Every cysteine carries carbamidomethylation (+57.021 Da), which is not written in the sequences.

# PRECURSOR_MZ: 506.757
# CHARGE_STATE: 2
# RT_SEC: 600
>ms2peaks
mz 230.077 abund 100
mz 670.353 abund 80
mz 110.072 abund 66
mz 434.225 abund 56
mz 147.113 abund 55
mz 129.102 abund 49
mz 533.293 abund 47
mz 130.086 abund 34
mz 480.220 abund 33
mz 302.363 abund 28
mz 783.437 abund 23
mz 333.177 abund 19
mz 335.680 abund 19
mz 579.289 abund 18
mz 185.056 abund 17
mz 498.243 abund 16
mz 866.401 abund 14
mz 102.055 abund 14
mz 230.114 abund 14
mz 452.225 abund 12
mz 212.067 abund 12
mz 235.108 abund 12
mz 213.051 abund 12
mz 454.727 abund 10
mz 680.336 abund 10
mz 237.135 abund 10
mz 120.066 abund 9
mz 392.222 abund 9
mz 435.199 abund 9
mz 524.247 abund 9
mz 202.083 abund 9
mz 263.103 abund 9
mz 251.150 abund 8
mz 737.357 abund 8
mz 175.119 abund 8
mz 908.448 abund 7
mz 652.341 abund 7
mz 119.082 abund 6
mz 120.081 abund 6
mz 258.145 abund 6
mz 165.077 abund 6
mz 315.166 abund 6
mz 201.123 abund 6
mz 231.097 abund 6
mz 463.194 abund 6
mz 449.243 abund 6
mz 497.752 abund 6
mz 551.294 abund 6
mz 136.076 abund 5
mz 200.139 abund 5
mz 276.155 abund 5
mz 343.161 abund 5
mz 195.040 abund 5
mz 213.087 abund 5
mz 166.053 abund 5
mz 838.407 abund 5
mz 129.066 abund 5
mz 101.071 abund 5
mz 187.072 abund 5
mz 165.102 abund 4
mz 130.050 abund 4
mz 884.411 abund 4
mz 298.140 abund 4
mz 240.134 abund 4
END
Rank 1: DNLHVTGEK (prob. 99%)
PTMs: none | Calculated monoisotopic mass: 1011.4985 Da | Share of listed intensity explained: 79% | Bonds covered: 8 of 8
Fragment assignments:
mz,ion
147.113,y1
276.155,y2
333.177,y3
434.225,y4
533.293,y5
670.353,y6
335.680,y6^2
783.437,y7
392.222,y7^2
449.243,y8^2
230.077,b2
343.161,b3
480.220,b4
579.289,b5
680.336,b6
737.357,b7
866.401,b8
129.102,y1-H2O
130.086,y1-NH3
258.145,y2-H2O
652.341,y6-H2O
212.067,b2-H2O
213.051,b2-NH3
463.194,b4-NH3
202.083,a2
315.166,a3
452.225,a4
551.294,a5
838.407,a8
497.752,precursor-H2O^2
498.243,precursor-NH3^2
187.072,int GE
201.123,int VT
237.135,int HV
251.150,int LH
102.055,imm E
110.072,imm H

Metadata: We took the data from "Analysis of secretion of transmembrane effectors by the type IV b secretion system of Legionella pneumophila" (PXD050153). Species: Legionella pneumophila. The enzyme used for digestion was trypsin. The spectra come from Q Exactive, and fragmentation was by HCD.